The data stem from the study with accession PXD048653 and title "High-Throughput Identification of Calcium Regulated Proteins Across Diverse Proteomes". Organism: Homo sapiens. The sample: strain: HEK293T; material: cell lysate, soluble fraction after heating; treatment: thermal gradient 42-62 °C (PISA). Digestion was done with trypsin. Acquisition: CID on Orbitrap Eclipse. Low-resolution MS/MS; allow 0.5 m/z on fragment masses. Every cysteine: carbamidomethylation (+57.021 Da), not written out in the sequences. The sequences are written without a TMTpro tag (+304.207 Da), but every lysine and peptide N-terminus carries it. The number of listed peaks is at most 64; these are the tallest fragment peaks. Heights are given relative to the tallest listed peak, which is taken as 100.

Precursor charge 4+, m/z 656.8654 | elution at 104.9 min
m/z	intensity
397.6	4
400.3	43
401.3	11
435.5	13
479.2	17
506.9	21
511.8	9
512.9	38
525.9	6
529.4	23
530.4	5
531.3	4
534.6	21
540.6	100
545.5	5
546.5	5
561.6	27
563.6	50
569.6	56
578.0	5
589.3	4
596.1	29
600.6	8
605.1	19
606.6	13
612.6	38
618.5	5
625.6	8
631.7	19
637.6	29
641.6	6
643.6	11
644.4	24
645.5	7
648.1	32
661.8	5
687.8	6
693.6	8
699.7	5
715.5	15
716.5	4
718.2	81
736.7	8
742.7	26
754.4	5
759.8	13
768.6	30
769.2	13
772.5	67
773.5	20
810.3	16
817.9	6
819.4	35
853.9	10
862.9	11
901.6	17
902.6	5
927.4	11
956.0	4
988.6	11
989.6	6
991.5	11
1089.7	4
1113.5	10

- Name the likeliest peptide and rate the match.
  1. KDGLVSLLTTSEGADEPQR - near certain

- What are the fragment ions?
  400.3 y3 | 401.3 y3 iso1 | 529.4 y4 | 530.4 y4 iso1 | 545.5 y10(2+) | 561.6 b5(2+) | 596.1 y11(2+) or b6-H2O(2+) | 605.1 b6(2+) | 643.6 y12-H2O(2+) | 644.4 y5 | 645.5 y5 iso1 | 715.5 y6 | 716.5 y6 iso1 | 718.2 b8(2+) | 754.4 y7-H2O | 759.8 b9-H2O(2+) | 768.6 b9(2+) | 772.5 y7 | 773.5 y7 iso1 | 810.3 b10-H2O(2+) | 819.4 b10(2+) | 862.9 b11(2+) | 901.6 y8 | 902.6 y8 iso1 | 927.4 b12(2+) | 988.6 y9 | 989.6 y9 iso1 | 991.5 b14(2+) | 1089.7 y10 | 1113.5 b16(2+)

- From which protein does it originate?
  Galactokinase (GALK1, P51570), residues 69 to 87.